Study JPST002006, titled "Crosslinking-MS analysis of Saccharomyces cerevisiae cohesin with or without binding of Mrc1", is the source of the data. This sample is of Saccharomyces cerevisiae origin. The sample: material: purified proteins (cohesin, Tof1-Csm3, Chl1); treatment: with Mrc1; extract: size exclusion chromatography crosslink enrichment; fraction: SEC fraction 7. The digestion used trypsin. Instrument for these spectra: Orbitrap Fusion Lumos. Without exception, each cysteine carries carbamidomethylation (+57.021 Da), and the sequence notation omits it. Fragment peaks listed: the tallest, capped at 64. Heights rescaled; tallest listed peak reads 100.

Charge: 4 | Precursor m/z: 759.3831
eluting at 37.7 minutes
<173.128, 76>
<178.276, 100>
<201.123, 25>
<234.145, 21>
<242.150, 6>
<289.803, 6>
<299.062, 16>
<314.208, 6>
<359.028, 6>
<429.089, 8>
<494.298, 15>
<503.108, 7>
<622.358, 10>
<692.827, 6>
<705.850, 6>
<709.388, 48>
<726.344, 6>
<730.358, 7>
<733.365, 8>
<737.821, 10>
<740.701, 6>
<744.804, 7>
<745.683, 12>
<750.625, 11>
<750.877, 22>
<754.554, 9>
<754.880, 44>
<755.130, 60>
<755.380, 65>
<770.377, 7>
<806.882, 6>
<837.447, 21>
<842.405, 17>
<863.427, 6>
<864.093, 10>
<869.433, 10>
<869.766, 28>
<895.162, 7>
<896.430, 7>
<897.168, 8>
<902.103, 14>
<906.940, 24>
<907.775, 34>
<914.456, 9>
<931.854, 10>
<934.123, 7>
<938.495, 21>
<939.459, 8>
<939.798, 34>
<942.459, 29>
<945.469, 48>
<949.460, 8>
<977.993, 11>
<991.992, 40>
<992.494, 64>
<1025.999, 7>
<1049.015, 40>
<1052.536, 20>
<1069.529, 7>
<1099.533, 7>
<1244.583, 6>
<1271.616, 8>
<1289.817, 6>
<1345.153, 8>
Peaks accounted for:
y2: 234.145
y4: 494.298
y5: 622.358
y6: 709.388
y7: 837.447
y8: 938.495
y9: 1052.536
y23^3: 869.433
y24^3: 907.775
y25^3: 945.469
b2: 201.123
b3: 314.208
b16^2: 906.940
b17^2: 942.459
b18^2: 991.992
b19^2: 1049.015
b20^2: 1099.533
b20^3: 733.365
a2: 173.128
precursor-H2O^4: 754.880
precursor-NH3^4: 755.130
precursor-NH3^4 isotope: 755.380
y23^3 isotope: 869.766
b18^2 isotope: 992.494
Proposed peptides:
1. SLIDGTRELESQDRPDAVNTQSQFISK [0.90]
Mods: none
Chemical formula: C127H208N38O48
Calculated monoisotopic mass: 3033.5003 Da
Share of listed intensity explained: 62%
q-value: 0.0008
Observed mass: 3033.503 Da
Stretches of unproven order: S1-L2, G5-D16, F24-I25, S26-K27